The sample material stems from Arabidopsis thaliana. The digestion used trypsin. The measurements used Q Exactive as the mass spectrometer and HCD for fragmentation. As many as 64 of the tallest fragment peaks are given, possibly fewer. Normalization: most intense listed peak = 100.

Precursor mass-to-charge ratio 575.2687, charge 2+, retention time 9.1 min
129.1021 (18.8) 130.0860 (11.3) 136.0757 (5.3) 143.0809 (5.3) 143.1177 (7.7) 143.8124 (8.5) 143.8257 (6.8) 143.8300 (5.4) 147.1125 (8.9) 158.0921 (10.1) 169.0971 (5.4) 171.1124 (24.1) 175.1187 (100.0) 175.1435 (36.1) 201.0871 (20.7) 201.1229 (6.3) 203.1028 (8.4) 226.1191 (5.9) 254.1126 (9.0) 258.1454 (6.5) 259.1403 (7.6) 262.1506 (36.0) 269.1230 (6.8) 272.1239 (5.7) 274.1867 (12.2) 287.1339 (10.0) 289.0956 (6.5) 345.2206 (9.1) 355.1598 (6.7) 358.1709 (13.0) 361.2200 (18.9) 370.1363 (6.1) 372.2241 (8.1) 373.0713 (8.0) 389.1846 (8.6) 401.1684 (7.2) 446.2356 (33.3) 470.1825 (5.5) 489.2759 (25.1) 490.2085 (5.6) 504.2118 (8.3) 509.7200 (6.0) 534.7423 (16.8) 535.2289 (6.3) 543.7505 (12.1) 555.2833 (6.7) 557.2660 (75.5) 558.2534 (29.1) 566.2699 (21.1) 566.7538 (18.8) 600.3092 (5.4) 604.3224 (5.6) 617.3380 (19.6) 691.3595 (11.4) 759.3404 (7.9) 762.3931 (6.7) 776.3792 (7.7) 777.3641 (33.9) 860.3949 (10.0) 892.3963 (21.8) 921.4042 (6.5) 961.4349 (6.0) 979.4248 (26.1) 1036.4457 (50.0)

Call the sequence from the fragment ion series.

The precursor ion (m/z 575.2687, charge 2+) has a neutral mass of 1148.523 Da.

y fragments, read from the C-terminus, starting with one water and one proton (19.018):
y1 175.1187: +156.1009 = R
y2 262.1506: +87.0319 = S
y3 361.2200: +99.0694 = V
y4 489.2759: +128.0559 = Q
y5 617.3380: +128.0621 = Q
y6 777.3641: +160.0261 = C(+57.02)
y7 892.3963: +115.0322 = D
y8 979.4248: +87.0285 = S
y9 1036.4457: +57.0209 = G
Gap from the last y ion to MH+: 113.08 = L/I

b ions, from the N-terminus, starting at a proton (1.007):
b2 171.1124: +170.1051 = a gap that could be A + V, or G + L/I
b3 258.1454: +87.0330 = S

Matched to LGSDC[Carbamidomethyl]QQVSR, 1148.524 Da calc. The steps do not tell L from I, so the letters chosen there are not shown by the ladders.

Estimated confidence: high
What each peak is:
y1 175.1187
y2 262.1506
y3 361.2200
y4 489.2759
y5 617.3380
y6 777.3641
y6(2+) 389.1846
y7 892.3963
y8 979.4248
y8(2+) 490.2085
y9 1036.4457
b2 171.1124
b3 258.1454
y1-NH3 158.0921
y5-NH3 600.3092
y9-H2O(2+) 509.7200
b4-H2O 355.1598
a2 143.1177
prec-H2O(2+) 566.2699
prec-NH3(2+) 566.7538
internal C[Carbamidomethyl]Q 289.0956